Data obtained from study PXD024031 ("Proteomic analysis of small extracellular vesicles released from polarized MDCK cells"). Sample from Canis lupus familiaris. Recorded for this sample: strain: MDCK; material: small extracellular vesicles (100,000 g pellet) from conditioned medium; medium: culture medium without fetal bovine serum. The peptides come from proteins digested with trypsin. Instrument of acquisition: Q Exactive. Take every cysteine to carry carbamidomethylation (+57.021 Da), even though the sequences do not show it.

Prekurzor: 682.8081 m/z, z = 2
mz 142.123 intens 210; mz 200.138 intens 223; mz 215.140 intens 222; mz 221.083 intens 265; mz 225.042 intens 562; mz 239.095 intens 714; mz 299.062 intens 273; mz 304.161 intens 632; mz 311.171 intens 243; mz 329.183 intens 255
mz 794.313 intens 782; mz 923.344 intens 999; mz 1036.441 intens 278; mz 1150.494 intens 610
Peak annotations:
y2 +ER: 304.161
y6: 794.313
y8 +LE: 1036.441
y9 +N: 1150.494
b2 +IT: 215.140
b3 +N: 329.183
b3-H2O: 311.171
Top candidate: ITNLENCTDER
How sure: 99%
PTMs: only the fixed ones
Share of listed intensity explained: 48%
Backbone bonds with an ion: 4 of 10
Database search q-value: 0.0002
Organism: Canis lupus
Precursor neutral mass: 1363.602 Da